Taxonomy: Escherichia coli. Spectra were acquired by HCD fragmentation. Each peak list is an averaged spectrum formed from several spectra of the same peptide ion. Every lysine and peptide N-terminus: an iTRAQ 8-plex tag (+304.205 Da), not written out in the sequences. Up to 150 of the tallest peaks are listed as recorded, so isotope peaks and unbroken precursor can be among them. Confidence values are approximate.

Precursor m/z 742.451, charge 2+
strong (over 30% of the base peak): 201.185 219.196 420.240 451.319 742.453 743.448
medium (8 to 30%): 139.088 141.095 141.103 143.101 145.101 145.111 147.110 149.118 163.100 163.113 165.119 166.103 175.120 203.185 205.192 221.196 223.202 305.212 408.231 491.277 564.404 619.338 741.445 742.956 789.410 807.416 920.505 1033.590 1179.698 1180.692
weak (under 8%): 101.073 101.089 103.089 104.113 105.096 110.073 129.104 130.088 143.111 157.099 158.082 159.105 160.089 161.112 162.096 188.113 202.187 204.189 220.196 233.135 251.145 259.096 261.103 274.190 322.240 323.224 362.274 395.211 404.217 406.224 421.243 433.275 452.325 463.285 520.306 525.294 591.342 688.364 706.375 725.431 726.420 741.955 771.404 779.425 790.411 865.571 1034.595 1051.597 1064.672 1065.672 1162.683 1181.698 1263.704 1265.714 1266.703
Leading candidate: DAQSTLLK - secure
Modified residues: only the fixed ones
Elemental formula: C51[13C]14H114N16[15N]2O20
Theoretical neutral mass: 1482.8867 Da
Share of listed intensity explained: 32%
Bond coverage: 7 of 7
Stretches of unproven order: none
Labelled peaks:
mz,ion
451.319,y1+
564.404,y2+
865.571,y5+
1064.672,y7+
420.240,b1+
491.277,b2+
619.338,b3+
706.375,b4+
807.416,b5+
920.505,b6+
1033.590,b7+
688.364,b4-H2O+
789.410,b5-H2O+
463.285,a2+
591.342,a3+
779.425,a5+
742.453,prec++
101.073,immonium Q
305.212,tag ion
421.243,b1+ isotope
452.325,y1+ isotope
742.956,prec++ isotope
790.411,b5-H2O+ isotope
1034.595,b7+ isotope
1065.672,y7+ isotope